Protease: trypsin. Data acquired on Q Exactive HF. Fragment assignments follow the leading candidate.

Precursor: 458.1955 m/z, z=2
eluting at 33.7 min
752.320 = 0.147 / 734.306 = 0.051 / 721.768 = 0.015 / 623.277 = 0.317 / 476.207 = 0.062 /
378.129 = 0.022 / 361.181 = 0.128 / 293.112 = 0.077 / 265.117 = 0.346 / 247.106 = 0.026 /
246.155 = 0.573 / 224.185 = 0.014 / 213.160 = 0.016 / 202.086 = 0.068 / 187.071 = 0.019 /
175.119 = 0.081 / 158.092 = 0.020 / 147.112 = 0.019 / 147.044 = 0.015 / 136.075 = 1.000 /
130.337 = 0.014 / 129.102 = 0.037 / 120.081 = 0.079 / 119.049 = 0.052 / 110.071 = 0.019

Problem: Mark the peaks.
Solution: [(175.119, "y1 +R"), (246.155, "y2 +A"), (361.181, "y3 +D"), (476.207, "y4 +D"), (623.277, "y5 +F"), (752.320, "y6 +E"), (293.112, "b2 +YE"), (158.092, "y1-NH3"), (734.306, "y6-H2O"), (265.117, "a2"), (187.071, "int DA"), (378.129, "int FDD"), (120.081, "imm F"), (136.075, "imm Y")]

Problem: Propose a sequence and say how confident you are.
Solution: YEFDDAR
Assignment confidence: almost certain

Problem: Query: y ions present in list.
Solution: y1, y2, y3, y4, y5 and y6.

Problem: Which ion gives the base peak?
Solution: m/z 136.075 is identified as imm Y, representing the immonium ion of tyrosine.

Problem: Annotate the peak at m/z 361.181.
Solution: Peak m/z 361.181 -> y3: the last 3 residues (DAR), charge 1+.